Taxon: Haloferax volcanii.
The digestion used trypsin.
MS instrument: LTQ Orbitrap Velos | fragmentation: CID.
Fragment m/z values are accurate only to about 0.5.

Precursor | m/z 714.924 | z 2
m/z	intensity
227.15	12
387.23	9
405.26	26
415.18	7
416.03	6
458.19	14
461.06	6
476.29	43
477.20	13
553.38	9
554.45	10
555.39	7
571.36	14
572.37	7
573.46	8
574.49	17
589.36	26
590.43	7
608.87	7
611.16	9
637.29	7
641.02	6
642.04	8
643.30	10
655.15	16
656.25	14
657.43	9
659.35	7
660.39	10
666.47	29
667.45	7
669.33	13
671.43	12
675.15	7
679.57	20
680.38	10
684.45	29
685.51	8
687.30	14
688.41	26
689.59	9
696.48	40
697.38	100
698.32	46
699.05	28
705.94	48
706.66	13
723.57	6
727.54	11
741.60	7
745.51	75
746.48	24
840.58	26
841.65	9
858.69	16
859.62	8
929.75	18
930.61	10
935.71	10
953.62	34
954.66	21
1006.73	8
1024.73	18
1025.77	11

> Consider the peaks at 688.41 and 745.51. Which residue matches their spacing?
The separation is 57.10, consistent with glycine (G) at residue mass 57.02.

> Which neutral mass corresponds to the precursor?
Computed: 1427.833 Da. Method: (m/z − 1.00728) × 2.

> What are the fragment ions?
405.26 -> y3+ +TER, 476.29 -> y4+ +A, 589.36 -> y5+ +L, 688.41 -> y6+ +V, 745.51 -> y7+ +G, 858.69 -> y8+ +L, 387.23 -> b4+, 571.36 -> b6+ +LA, 684.45 -> b7+ +L, 741.60 -> b8+ +G, 840.58 -> b9+ +V, 953.62 -> b10+ +L, 1024.73 -> b11+ +A, 671.43 -> y6-NH3+, 553.38 -> b6-H2O+, 666.47 -> b7-H2O+, 723.57 -> b8-H2O+, 935.71 -> b10-H2O+, 1006.73 -> b11-H2O+, 705.94 -> prec-H2O++, 477.20 -> y4+ isotope, 590.43 -> y5+ isotope, 685.51 -> b7+ isotope, 689.59 -> y6+ isotope, 746.48 -> y7+ isotope, 841.65 -> b9+ isotope, 859.62 -> y8+ isotope, 954.66 -> b10+ isotope, 1025.77 -> b11+ isotope

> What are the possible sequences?
TAITLALGVLATER (confidence 0.99)

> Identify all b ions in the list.
b4, b6, b7, b8, b9, b10 and b11.

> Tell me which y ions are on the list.
y3, y4, y5, y6, y7 and y8.

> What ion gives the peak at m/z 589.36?
Identity of m/z 589.36: y5+ - the last 5 residues (LATER), charge 1+.

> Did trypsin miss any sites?
No site was missed.